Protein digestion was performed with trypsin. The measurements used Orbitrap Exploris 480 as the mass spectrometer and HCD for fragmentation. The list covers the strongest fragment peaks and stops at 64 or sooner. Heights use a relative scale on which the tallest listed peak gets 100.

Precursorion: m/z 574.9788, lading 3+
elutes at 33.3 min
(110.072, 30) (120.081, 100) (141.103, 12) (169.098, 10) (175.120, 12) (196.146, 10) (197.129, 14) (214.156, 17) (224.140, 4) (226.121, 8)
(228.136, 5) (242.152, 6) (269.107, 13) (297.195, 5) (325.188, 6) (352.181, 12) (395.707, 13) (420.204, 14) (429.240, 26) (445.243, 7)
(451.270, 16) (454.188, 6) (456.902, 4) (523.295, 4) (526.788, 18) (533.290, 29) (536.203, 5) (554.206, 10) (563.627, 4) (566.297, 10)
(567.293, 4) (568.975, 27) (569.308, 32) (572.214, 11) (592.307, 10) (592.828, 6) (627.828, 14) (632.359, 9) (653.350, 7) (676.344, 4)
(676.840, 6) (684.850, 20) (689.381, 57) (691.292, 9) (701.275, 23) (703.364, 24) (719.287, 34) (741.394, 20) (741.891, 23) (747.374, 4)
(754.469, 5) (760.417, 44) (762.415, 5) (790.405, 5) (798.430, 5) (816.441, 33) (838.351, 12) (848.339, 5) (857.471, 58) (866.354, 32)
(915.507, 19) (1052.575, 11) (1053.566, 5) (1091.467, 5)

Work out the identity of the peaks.
816.441 [y6]; 569.308 [p-NH3^3+]; 110.072 [imm. H]; 568.975 [p-H2O^3+]; 703.364 [y5]; 741.891 [y12^2+ 13C]; 741.394 [y12^2+]; 684.850 [y11^2+]; 915.507 [y7]; 526.788 [y8^2+]; 214.156 [a2]; 451.270 [y3]; 627.828 [y10^2+]; 395.707 [b7-H2O^2+]; 175.120 [y1]; 352.181 [y5^2+]; 1052.575 [y8]; 592.307 [y9^2+]; 566.297 [y4]; 653.350 [b6-H2O]; 445.243 [b8-H2O^2+]; 242.152 [b2]; 454.188 [int. NAMH]; 676.840 [y11-NH3^2+ 13C]; 790.405 [b7-H2O]; 798.430 [y6-H2O]; 456.902 [y11^3+]; 523.295 [b5-NH3]; 224.140 [b2-H2O]; 676.344 [y11-NH3^2+]

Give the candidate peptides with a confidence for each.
{"QLLNAMHVIHDYLR": "99%"}
Likely co-fragmented peptide: HMESSFFPAGVIMNR [z=3] - 269.107 [b2]; 420.204 [y3]; 533.290 [y4]; 572.214 [b5]; 632.359 [y5]; 689.381 [y6]; 719.287 [b6]; 760.417 [y7]; 857.471 [y8]; 866.354 [b7]; 1091.467 [b10]